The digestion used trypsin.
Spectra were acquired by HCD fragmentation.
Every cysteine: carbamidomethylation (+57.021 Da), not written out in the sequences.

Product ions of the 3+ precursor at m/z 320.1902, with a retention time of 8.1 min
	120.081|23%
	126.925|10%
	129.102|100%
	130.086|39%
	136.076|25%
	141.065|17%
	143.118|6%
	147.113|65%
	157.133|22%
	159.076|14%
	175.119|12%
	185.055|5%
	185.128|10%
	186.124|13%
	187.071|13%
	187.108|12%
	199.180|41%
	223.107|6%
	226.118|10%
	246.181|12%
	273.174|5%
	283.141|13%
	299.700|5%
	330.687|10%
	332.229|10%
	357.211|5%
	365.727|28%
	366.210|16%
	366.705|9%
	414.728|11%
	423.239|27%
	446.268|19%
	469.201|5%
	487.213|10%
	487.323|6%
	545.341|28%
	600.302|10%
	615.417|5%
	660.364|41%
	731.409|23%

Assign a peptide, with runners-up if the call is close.
IDDKQIVK 99%

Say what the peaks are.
{"147.113": "y1 +K", "246.181": "y2 +V", "487.323": "y4 +QI", "615.417": "y5 +K", "365.727": "y6++ +D", "423.239": "y7++ +D", "600.302": "b5", "129.102": "y1-H2O", "130.086": "y1-NH3", "299.700": "y5-NH3++", "357.211": "y6-NH3++", "414.728": "y7-NH3++", "487.213": "internal DDKQ"}